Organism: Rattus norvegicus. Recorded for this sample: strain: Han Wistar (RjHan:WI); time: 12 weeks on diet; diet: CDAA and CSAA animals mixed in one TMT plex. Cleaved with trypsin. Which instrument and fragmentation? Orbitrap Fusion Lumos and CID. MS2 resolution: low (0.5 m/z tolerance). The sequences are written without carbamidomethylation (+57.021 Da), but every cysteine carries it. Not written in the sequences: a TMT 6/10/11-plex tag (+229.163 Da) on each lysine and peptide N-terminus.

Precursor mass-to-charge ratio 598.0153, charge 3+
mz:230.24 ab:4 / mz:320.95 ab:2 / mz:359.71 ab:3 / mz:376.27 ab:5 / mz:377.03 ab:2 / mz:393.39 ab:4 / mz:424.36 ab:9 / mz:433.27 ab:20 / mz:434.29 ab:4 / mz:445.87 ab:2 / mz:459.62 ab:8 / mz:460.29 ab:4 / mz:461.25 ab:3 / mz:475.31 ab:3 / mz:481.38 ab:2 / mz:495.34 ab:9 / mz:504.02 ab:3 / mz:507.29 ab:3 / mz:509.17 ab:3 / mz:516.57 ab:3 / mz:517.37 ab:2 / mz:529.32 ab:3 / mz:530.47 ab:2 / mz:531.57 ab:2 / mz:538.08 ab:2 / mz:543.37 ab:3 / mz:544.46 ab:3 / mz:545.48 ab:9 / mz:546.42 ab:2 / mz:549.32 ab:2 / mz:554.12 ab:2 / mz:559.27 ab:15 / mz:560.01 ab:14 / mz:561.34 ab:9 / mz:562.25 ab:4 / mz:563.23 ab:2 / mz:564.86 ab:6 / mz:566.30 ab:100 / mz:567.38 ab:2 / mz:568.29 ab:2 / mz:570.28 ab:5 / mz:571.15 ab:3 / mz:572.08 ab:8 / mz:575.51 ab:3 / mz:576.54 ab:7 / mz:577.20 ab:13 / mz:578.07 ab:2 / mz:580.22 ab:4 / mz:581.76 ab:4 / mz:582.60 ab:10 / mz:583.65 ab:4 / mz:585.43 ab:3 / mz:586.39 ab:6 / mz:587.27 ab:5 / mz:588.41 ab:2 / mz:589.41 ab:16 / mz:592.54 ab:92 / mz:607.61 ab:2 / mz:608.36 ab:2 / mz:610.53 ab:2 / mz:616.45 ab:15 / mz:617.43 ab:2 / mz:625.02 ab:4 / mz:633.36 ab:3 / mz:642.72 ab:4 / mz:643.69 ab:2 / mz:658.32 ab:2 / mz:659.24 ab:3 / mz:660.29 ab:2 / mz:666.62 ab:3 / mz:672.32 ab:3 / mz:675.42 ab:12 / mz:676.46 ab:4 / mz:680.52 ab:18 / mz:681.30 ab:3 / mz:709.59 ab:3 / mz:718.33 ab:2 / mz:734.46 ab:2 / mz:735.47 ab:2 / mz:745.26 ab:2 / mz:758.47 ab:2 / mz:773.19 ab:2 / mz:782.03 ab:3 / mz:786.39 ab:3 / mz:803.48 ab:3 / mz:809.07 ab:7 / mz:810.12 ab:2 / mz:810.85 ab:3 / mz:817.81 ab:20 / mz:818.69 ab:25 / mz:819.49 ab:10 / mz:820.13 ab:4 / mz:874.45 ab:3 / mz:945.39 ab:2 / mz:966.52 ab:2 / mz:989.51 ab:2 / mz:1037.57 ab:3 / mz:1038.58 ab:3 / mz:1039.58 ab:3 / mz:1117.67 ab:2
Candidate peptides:
#1 KMEAAQNQGK: 99%
Modifications: only the fixed ones
Monoisotopic mass: 1791.0281 Da
Precursor error: -2.3 ppm
Share of listed intensity explained: 21%
From protein: Ribosome-binding protein 1 (Rrbp1, F1M853)
Organism: Rattus norvegicus
Observed mass: 1791.024 Da
Annotated peaks: 376.27 = y1, 424.36 = b3^2+, 433.27 = y2, 434.29 = y2 13C, 459.62 = b4^2+, 495.34 = b5^2+, 559.27 = b6^2+ or a1, 561.34 = y3, 562.25 = y3 13C, 616.45 = b7^2+, 675.42 = y4, 676.46 = y4 13C, 680.52 = b8^2+, 718.33 = b2, 803.48 = y5, 874.45 = y6